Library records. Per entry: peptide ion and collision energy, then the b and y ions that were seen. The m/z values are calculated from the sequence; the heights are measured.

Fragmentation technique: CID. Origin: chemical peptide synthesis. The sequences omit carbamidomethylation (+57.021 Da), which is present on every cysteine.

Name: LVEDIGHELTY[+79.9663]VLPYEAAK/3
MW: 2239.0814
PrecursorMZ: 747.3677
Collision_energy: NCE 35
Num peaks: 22
339.676 3 y6(2+)
396.219 2 y7(2+)
554.288 2 b10(2+)
581.293 2 y5
617.791 6 y10(2+)
675.802 27 b11(2+)
678.346 100 y6
725.337 33 b12(2+)
781.879 18 b13(2+)
791.430 21 y7
835.895 1 y14(2+)
890.498 3 y8
949.950 1 y16(2+)
1006.520 6 b9
1011.977 1 b17(2+)
1014.472 5 y17(2+)
1047.495 2 b18(2+)
1107.568 2 b10
1133.528 2 y9
1350.598 4 b11
1449.666 2 b12
1562.750 1 b13

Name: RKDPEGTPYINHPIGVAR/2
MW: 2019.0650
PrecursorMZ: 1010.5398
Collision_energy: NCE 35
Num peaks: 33
285.203 2 b2
400.230 55 b3
402.246 1 y4
515.330 1 y5
612.383 3 y6
618.846 1 y11(2+)
626.326 4 b5
683.347 2 b6
704.852 3 b12(2+)
749.442 8 y7
753.378 4 b13(2+)
762.402 2 y14(2+)
784.395 5 b7
810.928 4 y15(2+)
838.431 3 b15(2+)
863.485 7 y8
868.442 2 y16(2+)
881.448 2 b8
887.965 1 b16(2+)
923.484 4 b17(2+)
932.489 5 y17(2+)
976.569 2 y9
1044.511 1 b9
1139.632 2 y10
1236.685 9 y11
1271.638 3 b11
1337.732 2 y12
1394.754 11 y13
1408.697 5 b12
1505.750 2 b13
1620.849 100 y15
1735.876 3 y16
1845.961 2 b17

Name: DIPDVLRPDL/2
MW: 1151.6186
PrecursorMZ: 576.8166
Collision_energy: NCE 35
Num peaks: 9
229.118 2 b2
344.182 8 y3
462.761 100 y8(2+)
500.283 5 y4
540.266 4 b5
613.367 4 y5
653.350 3 b6
809.452 10 b7
924.515 10 y8

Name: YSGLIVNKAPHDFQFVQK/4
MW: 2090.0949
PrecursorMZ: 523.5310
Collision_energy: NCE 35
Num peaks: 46
187.624 1 y3(2+)
251.103 10 b2
261.158 2 y4(2+)
275.171 5 y2
308.124 4 b3
325.187 2 y5(2+)
350.179 2 y8(3+)
374.240 8 y3
394.221 7 b11(3+)
398.721 4 y6(2+)
406.208 4 y10(3+)
421.208 22 b4
432.563 3 b12(3+)
438.253 5 b8(2+)
448.907 5 y11(3+)
456.235 5 y7(2+)
473.771 2 b9(2+)
481.586 9 b13(3+)
486.921 100 y12(3+)
534.292 34 b5
557.639 26 y14(3+)
573.291 56 y9(2+)
590.827 2 b11(2+)
595.333 6 y15(3+)
606.318 7 b16(3+)
608.809 47 y10(2+)
614.340 59 y16(3+)
633.361 14 b6
643.351 31 y17(3+)
648.341 3 b12(2+)
649.367 8 y5
672.857 10 y11(2+)
721.875 7 b13(2+)
729.878 100 y12(2+)
747.404 1 b7
779.412 37 y13(2+)
785.904 6 b14(2+)
796.435 5 y6
835.954 23 y14(2+)
859.438 2 b15(2+)
875.499 1 b8
892.496 1 y15(2+)
911.462 7 y7
921.007 2 y16(2+)
1145.574 4 y9
1216.611 1 y10

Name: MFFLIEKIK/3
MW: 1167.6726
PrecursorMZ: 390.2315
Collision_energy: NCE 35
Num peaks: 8
279.116 6 b2
372.255 1 y6(2+)
445.789 46 y7(2+)
517.334 4 y4
519.323 100 y8(2+)
539.269 2 b4
630.419 4 y5
743.503 2 y6

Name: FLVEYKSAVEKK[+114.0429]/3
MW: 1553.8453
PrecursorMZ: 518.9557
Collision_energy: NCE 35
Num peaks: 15
261.156 22 y1
309.184 1 y4(2+)
360.228 3 b3
388.219 1 y6(2+)
389.251 3 y2
390.718 1 b6(2+)
469.753 2 b8(2+)
489.271 2 b4
533.798 8 y8(2+)
598.320 18 y9(2+)
617.362 2 y4
647.856 100 b11(2+)
652.334 1 b5
704.396 7 y11(2+)
775.431 1 y6

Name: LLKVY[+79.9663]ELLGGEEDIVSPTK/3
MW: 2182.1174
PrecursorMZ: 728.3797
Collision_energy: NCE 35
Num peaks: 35
345.213 16 y3
413.709 5 b6(2+)
432.245 60 y4
470.251 5 b7(2+)
526.793 9 b8(2+)
531.314 13 y5
537.769 2 y10(2+)
555.304 6 b9(2+)
566.280 6 y11(2+)
583.815 4 b10(2+)
622.822 6 y12(2+)
644.398 6 y6
648.336 9 b11(2+)
679.364 6 y13(2+)
697.368 8 b5
712.857 26 b12(2+)
759.425 8 y7
770.371 11 b13(2+)
826.411 16 b6
826.913 9 b14(2+)
865.400 1 y15(2+)
876.447 100 b15(2+)
888.467 8 y8
919.963 35 b16(2+)
939.495 11 b7
968.489 6 b17(2+)
978.982 6 y17(2+)
1017.510 4 y9
1019.013 6 b18(2+)
1035.524 3 y18(2+)
1052.579 7 b8
1074.531 5 y10
1109.601 3 b9
1131.553 13 y11
1166.622 1 b10

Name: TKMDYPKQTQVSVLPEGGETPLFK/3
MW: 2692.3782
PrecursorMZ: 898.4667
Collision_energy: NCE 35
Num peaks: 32
476.217 3 b4
504.318 3 y4
537.777 8 y10(2+)
594.319 4 y11(2+)
605.366 2 y5
639.281 12 b5
660.834 3 b11(2+)
704.350 4 b12(2+)
736.333 4 b6
753.885 20 b13(2+)
791.430 3 y7
810.427 100 b14(2+)
848.451 7 y8
851.457 2 y16(2+)
858.953 3 b15(2+)
923.474 3 b16(2+)
951.985 3 b17(2+)
977.494 2 y9
1028.060 4 y19(2+)
1045.017 1 b19(2+)
1074.547 85 y10
1095.541 5 b20(2+)
1109.591 5 y20(2+)
1167.105 2 y21(2+)
1187.631 14 y11
1200.609 2 b22(2+)
1232.625 6 y22(2+)
1274.144 3 b23(2+)
1286.699 2 y12
1373.731 3 y13
1506.762 1 b13
1619.846 4 b14

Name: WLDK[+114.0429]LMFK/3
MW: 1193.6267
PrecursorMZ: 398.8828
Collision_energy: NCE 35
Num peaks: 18
147.113 11 y1
213.114 5 y3(2+)
269.657 10 y4(2+)
294.181 48 y2
300.171 26 b2
329.171 10 b4(2+)
385.713 49 b5(2+)
390.725 59 y5(2+)
415.198 8 b3
425.222 100 y3
448.239 92 y6(2+)
451.234 12 b6(2+)
504.781 60 y7(2+)
524.768 5 b7(2+)
538.306 20 y4
657.336 4 b4
770.420 3 b5
901.460 1 b6

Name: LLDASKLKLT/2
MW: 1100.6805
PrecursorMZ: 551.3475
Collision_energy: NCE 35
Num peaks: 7
227.175 33 b2
435.276 83 b8(2+)
438.263 50 y8(2+)
491.818 100 b9(2+)
494.806 17 y9(2+)
869.545 50 b8
875.520 50 y8